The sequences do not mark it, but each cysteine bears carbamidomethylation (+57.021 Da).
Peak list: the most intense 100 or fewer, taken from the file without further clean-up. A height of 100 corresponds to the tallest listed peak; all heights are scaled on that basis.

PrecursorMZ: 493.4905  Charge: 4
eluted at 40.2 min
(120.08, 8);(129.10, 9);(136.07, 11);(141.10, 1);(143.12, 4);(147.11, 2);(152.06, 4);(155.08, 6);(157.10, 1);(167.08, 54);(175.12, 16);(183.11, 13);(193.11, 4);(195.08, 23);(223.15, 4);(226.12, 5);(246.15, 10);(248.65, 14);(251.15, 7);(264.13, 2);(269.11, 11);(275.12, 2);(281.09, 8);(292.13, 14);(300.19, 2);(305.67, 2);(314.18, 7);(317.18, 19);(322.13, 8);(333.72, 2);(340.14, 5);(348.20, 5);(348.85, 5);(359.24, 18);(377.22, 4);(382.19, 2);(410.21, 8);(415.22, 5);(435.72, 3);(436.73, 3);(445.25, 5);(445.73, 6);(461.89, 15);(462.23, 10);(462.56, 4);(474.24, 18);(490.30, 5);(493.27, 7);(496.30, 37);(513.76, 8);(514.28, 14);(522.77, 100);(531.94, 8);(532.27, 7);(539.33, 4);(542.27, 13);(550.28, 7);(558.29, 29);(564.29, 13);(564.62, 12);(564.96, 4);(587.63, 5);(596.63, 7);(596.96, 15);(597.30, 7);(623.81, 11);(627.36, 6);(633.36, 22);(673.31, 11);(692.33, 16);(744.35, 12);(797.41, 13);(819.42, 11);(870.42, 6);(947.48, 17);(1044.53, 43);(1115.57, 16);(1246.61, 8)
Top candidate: LS(ph)PPLHMAPGAGEHHLAR [99%]
PTMs: phosphorylation on S2
Formula: C83H132N27O25PS
Calculated mass: 1969.9346 Da
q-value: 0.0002
Protein: RNA-binding protein MEX3B (MEX3B, Q6ZN04)
Observed mass: 1969.933 Da
Peak identities:
- 155.08: PG internal
- 175.12: y1
- 183.11: b2-H3PO4
- 223.15: LH-CO internal
- 226.12: APG internal
- 246.15: y2
- 248.65: y4++
- 251.15: LH internal
- 269.11: HM internal
- 275.12: HH internal
- 281.09: b2
- 314.18: b6-H3PO4++
- 317.18: y5++
- 340.14: HMA internal
- 348.20: PLH internal
- 348.85: y10+++
- 359.24: y3
- 377.22: b4-H3PO4
- 382.19: LHM internal
- 410.21: y7++
- 415.22: b8-H3PO4++
- 436.73: y8-H2O++
- 445.25: PPLH internal
- 445.73: y8++
- 461.89: y13+++
- 462.23: y13+++ isotope
- 462.56: y13+++ 2nd isotope
- 474.24: y9++
- 490.30: b5-H3PO4
- 496.30: y4
- 513.76: y10-H2O++
- 522.77: y10++
- 531.94: y15+++
- 532.27: y15+++ isotope
- 550.28: PLHMA internal
- 558.29: y11++
- 564.29: y16+++
- 564.62: y16+++ isotope
- 564.96: y16+++ 2nd isotope
- 623.81: y12++
- 627.36: b6-H3PO4
- 633.36: y5
- 692.33: y13++
- 797.41: y15++
- 819.42: y7
- 947.48: y9
- 1044.53: y10
- 1115.57: y11
- 1246.61: y12

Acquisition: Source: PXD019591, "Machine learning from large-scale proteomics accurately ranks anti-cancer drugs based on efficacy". Sample organism: Homo sapiens. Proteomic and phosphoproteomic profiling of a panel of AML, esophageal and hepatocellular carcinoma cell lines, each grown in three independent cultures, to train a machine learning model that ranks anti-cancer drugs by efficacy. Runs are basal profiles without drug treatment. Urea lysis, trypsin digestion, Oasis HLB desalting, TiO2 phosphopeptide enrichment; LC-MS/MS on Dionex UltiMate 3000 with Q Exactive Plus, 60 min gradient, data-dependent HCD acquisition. Recorded for this sample: material: cancer cell line. Peptides were produced with trypsin as the protease. These spectra were measured on Q Exactive Plus.